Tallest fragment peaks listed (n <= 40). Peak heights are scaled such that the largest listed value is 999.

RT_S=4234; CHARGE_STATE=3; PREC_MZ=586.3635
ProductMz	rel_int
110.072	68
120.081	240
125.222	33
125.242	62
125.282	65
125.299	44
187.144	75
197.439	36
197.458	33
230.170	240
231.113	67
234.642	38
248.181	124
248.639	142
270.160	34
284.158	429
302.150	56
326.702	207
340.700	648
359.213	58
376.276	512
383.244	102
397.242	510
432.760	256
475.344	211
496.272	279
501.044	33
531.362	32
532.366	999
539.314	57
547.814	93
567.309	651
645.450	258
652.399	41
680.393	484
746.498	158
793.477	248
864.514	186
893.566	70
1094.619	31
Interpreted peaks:
  376.28 y1
  475.34 y2
  532.37 y3
  645.45 y4
  746.50 y5
  893.57 y6
  359.21 b1
  496.27 b2
  248.64 b2^2+
  567.31 b3
  284.16 b3^2+
  680.39 b4
  340.70 b4^2+
  793.48 b5
  397.24 b5^2+
  864.51 b6
  432.76 b6^2+
  1094.62 b8-H2O
  547.81 b8-H2O^2+
  539.31 a3
  652.40 a4
  110.07 immonium H
  120.08 immonium F
  230.17 tag ion
Likeliest peptide: (+229.16)-EHALLAFTLGVK(+229.16)
Confidence in the match: 0.99
Could also be: none in contention
Chemical formula: C77[13C]8H139N17[15N]2O20; Calculated mass: 1756.0653 Da; Precursor mass error: +1.9 ppm; Matched intensity: 87%

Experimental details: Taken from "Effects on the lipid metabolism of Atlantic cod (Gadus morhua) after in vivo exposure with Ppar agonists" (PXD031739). Species of origin: Gadus morhua. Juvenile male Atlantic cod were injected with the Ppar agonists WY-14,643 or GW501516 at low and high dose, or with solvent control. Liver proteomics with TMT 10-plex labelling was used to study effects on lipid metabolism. Sample conditions: material: liver. Cleavage enzyme: trypsin. Mass spectrometer: Q Exactive. Fragmentation method: HCD.